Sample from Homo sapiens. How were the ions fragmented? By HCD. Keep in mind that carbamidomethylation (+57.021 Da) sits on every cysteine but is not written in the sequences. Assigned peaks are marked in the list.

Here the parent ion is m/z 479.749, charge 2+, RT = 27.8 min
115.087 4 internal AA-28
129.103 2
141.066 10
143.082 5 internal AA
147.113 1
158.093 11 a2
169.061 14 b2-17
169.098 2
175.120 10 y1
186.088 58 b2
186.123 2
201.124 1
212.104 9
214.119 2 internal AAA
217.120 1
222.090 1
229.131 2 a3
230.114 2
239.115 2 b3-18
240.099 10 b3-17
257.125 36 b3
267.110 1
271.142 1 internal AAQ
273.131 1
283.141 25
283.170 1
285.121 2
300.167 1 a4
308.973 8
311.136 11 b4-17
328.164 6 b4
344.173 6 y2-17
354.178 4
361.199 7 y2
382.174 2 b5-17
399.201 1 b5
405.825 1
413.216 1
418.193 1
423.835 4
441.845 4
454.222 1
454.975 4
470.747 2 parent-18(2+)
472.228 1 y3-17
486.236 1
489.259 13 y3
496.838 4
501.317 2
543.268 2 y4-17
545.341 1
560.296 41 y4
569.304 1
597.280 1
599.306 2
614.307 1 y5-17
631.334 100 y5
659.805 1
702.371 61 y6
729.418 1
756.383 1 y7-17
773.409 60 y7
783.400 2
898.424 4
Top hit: ANAAAAQWR
Confidence in the match: 99%
PTMs: none
Protein's organism: Homo sapiens
Observed mass: 957.483 Da
Residues the ladder does not order: A1-N2